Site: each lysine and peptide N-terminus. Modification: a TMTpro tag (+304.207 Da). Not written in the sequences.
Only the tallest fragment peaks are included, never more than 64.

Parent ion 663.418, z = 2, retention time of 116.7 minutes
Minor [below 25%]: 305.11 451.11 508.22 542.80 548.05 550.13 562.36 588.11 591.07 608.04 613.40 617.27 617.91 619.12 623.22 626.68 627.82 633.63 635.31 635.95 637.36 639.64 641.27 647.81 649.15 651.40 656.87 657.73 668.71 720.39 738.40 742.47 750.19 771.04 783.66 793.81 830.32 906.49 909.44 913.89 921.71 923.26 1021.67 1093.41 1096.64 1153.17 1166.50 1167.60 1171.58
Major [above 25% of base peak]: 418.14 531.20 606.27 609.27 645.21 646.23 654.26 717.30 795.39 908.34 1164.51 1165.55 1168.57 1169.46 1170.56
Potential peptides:
#1 LLGETGK	very strong
Monoisotopic mass: 1324.8211 Da
Cleavages seen: 6 of 6
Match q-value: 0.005
From protein: Small ribosomal subunit protein uS17 (Rps11, P62281)
Residues: 24-30
Species: Mus musculus
Observed mass: 1324.821 Da
Termini: one end was not made by the enzyme
Order not shown by the fragments: none
Peaks accounted for:
- 418.14: b1
- 451.11: y1
- 508.22: y2
- 531.20: b2
- 609.27: y3
- 654.26: precursor-H2O++
- 717.30: b4
- 738.40: y4
- 795.39: y5
- 908.34: y6
- 909.44: y6 M+1

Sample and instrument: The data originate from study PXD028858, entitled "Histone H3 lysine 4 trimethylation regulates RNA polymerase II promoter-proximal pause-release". Sample from Mus musculus. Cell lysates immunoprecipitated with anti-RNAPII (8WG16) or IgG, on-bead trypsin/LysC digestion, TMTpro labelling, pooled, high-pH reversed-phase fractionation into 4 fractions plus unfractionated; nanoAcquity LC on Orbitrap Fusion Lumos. Recorded for this sample: strain: E14 embryonic stem cells, DPY30-mAID; material: cells; extract: immunoprecipitate; mixed conditions: vehicle (DMSO) 0 h and auxin 8 h; anti-RNA polymerase II and IgG control pull-downs. Proteolysis was carried out with trypsin. Precursors were fragmented using CID; instrument: Orbitrap Fusion Lumos. MS2 resolution: low (0.5 m/z tolerance).